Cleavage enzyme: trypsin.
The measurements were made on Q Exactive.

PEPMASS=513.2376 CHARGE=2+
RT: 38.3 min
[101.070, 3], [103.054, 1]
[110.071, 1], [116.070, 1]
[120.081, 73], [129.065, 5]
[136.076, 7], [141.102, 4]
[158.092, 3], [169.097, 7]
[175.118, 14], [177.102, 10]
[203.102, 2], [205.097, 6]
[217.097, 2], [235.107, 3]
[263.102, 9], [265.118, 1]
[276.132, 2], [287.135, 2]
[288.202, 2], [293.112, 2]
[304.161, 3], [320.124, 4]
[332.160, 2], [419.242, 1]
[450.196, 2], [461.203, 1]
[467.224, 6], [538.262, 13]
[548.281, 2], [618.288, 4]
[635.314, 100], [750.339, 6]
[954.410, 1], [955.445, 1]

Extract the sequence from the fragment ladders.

Precursor m/z 513.2376 at 2+ works out to 1024.461 Da neutral mass.

Take water plus a proton (19.018) as the start and read the y series from the C-terminus:
y1 175.118: +156.100 = R
y2 304.161: +129.043 = E
y3 467.224: +163.063 = Y
y4 538.262: +71.038 = A
y5 635.314: +97.052 = P
y6 750.339: +115.025 = D
Delta mass, final y ion to intact peptide (MH+): 275.13 = a gap (could be F + Q, or K + M(+15.99), in either order)

b series, N-terminal residue first, counted from a proton (1.007):
b? 129.065: +128.058 = a gap (could be Q, or A + G, in either order)
b? 276.132: +147.067 = F

The steps fix [128.058]FDPAYER, where a mass stands for residues that they leave open.

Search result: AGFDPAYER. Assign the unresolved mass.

128.058 Da is AG, whose residues add up to 128.059.
Its calculated mass is 1024.461 Da, and the precursor gives 1024.461.

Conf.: high, 99%
Interpreted peaks:
m/z 175.118: y1
m/z 304.161: y2
m/z 467.224: y3
m/z 538.262: y4
m/z 635.314: y5
m/z 750.339: y6
m/z 129.065: b2
m/z 276.132: b3
m/z 158.092: y1-NH3
m/z 287.135: y2-NH3
m/z 450.196: y3-NH3
m/z 618.288: y5-NH3
m/z 101.070: a2
m/z 141.102: PA-CO internal
m/z 169.097: PA internal
m/z 177.102: GF-CO internal
m/z 205.097: GF internal
m/z 235.107: AY internal
m/z 263.102: FD internal
m/z 265.118: YE-CO internal
m/z 293.112: YE internal
m/z 320.124: GFD internal
m/z 332.160: PAY internal
m/z 461.203: PAYE internal
m/z 120.081: imm(F)
m/z 136.076: imm(Y)